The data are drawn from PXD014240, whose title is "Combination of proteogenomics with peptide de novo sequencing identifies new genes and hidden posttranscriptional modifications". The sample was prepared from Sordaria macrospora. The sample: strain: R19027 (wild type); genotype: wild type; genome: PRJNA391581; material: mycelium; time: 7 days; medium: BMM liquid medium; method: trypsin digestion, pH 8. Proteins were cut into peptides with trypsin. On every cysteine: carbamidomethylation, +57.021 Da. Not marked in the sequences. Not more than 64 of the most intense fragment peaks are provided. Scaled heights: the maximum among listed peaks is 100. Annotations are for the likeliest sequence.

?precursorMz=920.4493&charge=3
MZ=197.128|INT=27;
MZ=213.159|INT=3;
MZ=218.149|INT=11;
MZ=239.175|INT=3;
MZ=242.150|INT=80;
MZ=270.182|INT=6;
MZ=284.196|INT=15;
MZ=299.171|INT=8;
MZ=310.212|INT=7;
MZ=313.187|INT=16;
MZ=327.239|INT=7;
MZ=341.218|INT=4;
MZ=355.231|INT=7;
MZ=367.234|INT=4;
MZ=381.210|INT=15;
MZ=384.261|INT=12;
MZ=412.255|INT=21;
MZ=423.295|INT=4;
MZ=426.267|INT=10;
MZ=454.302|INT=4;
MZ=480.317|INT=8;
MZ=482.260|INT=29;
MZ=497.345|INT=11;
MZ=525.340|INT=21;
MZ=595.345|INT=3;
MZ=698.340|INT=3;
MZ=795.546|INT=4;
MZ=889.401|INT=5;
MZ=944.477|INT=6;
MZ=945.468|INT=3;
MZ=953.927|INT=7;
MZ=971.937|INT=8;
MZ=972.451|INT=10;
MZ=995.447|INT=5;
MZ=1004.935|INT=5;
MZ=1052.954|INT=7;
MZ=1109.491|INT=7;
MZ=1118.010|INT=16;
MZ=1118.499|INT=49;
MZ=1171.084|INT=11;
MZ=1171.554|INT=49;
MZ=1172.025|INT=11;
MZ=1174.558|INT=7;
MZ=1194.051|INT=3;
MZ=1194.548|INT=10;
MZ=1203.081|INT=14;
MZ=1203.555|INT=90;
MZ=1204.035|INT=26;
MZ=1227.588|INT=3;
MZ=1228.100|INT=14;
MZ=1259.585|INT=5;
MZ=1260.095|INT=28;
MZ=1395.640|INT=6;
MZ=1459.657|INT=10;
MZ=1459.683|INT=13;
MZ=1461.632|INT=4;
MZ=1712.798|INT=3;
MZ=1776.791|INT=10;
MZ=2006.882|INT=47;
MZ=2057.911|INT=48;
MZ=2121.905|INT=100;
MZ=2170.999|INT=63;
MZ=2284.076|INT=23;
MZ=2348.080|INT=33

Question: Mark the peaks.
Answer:
mz,ion
218.15,y2
381.21,y3
482.26,y4
595.35,y5
944.48,y8
1459.68,y12
1776.79,y15
2006.88,y17
2121.91,y18
1118.01,y19(2+)
2348.08,y20
1174.56,y20(2+)
1259.59,y22(2+)
242.15,b3
355.23,b4
412.26,b5
525.34,b6
1712.80,y15-CH4SO
2057.91,y18-CH4SO
1052.95,y18-NH3(2+)
2171.00,y19-CH4SO
1109.49,y19-NH3(2+)
2284.08,y20-CH4SO
1194.05,y21-H2O(2+)
1194.55,y21-NH3(2+)
1227.59,y22-CH4SO(2+)
327.24,a4
384.26,a5
497.35,a6
213.16,int. VL
270.18,int. VLG
284.20,int. AVL
341.22,int. AVLG

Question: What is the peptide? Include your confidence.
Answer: {"AAVLGLIDTETTDERDDTM[Oxidation]TITYAK": "high"}

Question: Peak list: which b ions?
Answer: b3, b4, b5 and b6.

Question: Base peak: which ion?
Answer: The peak at m/z 2121.905 comes from y18, that is, the last 18 residues (DTETTDERDDTMTITYAK), charge 1+.

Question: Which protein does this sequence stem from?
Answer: eIF-2-alpha kinase activator GCN1 (SMACR_07644, A0A8S8ZWV6), residues 2416 to 2440.